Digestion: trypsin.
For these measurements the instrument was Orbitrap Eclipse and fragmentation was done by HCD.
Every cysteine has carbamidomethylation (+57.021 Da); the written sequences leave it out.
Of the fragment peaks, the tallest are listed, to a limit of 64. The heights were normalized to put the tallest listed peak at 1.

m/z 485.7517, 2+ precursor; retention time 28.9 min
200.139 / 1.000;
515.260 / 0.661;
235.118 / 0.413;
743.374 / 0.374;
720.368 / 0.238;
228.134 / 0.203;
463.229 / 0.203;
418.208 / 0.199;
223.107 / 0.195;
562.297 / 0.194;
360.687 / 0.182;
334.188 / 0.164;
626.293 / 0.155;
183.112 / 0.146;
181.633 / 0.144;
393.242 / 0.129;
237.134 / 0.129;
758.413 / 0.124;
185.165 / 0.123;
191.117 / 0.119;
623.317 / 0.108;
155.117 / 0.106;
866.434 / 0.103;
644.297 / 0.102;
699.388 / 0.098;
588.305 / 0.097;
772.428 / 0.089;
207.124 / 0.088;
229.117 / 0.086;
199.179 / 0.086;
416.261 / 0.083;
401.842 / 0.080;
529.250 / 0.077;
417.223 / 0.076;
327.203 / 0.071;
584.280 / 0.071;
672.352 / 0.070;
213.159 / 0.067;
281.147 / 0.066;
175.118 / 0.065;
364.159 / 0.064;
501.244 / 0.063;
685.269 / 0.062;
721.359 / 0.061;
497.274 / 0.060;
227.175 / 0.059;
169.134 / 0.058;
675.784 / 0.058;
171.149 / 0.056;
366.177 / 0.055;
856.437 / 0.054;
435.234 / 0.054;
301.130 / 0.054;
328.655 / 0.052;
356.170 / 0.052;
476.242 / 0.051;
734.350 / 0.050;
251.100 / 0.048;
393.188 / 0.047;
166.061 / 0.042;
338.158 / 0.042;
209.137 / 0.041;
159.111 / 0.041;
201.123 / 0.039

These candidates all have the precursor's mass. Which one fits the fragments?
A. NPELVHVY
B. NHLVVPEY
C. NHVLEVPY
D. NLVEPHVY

Pick D, NLVEPHVY. Ion types: b and y; matched: 2 for A, 0 for B, 0 for C and 7 for D.

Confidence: 0.99
Fragment assignments: y2 = 281.147 | y3 = 418.208 | y4 = 515.260 | y5 = 644.297 | y6 = 743.374 | b2 = 228.134 | b3 = 327.203 | y5-H2O = 626.293 | b6-H2O = 672.352 | a2 = 200.139 | internal PHV = 334.188 | internal EPH = 364.159 | internal VEPH = 463.229